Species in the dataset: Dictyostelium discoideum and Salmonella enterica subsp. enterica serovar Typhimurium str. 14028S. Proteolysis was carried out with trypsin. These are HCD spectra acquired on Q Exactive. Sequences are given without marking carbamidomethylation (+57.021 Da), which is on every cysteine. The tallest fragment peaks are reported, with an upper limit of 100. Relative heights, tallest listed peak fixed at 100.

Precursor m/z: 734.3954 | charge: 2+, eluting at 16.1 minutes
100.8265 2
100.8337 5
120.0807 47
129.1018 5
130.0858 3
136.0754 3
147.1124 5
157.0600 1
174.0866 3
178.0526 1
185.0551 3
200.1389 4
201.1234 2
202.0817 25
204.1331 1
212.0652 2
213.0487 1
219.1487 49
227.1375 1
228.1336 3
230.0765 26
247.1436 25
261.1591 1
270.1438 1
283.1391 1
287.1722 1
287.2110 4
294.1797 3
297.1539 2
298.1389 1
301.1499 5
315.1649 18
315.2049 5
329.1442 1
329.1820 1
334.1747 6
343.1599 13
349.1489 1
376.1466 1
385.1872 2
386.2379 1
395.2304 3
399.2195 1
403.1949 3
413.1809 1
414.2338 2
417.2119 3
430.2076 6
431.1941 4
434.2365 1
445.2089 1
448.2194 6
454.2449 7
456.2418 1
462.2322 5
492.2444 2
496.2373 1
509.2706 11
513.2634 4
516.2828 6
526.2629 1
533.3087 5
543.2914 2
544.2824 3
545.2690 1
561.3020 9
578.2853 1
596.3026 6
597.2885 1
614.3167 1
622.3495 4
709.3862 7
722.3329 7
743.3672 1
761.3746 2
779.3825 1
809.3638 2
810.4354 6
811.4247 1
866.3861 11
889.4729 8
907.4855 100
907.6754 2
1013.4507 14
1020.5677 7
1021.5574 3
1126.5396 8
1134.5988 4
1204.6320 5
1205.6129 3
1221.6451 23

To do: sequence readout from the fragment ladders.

The precursor appears at m/z 734.3954 with charge 2+; its neutral mass is 1466.776 Da.

y ladder from the C-terminus, baseline water + proton = 19.018:
y1 147.1124: +128.0946 = K
y2 294.1797: +147.0673 = F
y3 395.2304: +101.0507 = T
y4 509.2706: +114.0402 = N
y5 622.3495: +113.0789 = L/I
y6 709.3862: +87.0367 = S
y7 810.4354: +101.0492 = T
y8 907.4855: +97.0501 = P
y9 1020.5677: +113.0822 = L/I
y10 1134.5988: +114.0311 = N
y11 1221.6451: +87.0463 = S
Last y ion to whole peptide (MH+): 246.14 = possibly F + V

Beginning at a proton (1.007), read the b ions from the N-terminus:
b2 247.1436: +246.1363 = possibly F + V
b3 334.1747: +87.0311 = S
b4 448.2194: +114.0447 = N
b5 561.3020: +113.0826 = L/I

That gives <246.1363>SNLPTSLNTFK; these steps do not settle the rest. Each L may be isoleucine.

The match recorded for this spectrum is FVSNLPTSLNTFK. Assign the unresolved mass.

Gap 246.1363 -> FV (246.137)
Whole peptide: calculated 1466.777 Da, measured 1466.776.

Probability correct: 0.99
Identified fragments: imm F 120.08, y(1)-H2O 129.10, y(1)-NH3 130.09, y(1) 147.11, int(SN-CO) 174.09, int(NL-CO) 200.14, int(SL) 201.12, int(SN) 202.08, a(2) 219.15, int(NL) 228.13, b(2) 247.14, int(VSN-H2O) 283.14, y(2) 294.18, int(SNL-H2O) 297.15, int(VSN) 301.15, int(SNL) 315.16, int(LNT) 329.18, b(3) 334.17, y(3) 395.23, int(LPTS) 399.22, int(VSNL) 414.23, b(4)-H2O 430.21, b(4)-NH3 431.19, b(4) 448.22, y(8) 2+ 454.24, y(4)-NH3 492.24, y(4) 509.27, int(PTSLN) 513.26, a(5) 533.31, b(5)-H2O 543.29, b(5)-NH3 544.28, b(5) 561.30, int(PTSLNT) 614.32, y(5) 622.35, y(6) 709.39, y(7) 810.44, y(8)-H2O 889.47, y(8) 907.49, y(9) 1020.57, y(10) 1134.60, y(11)-NH3 1204.63, y(11) 1221.65
Probably co-isolated: DNILFGSPYDEAK (2+), giving b(2) 230.08, b(3) 343.16, b(4) 456.24, y(6) 722.33, y(7) 809.36, y(8) 866.39, y(9) 1013.45, y(10) 1126.54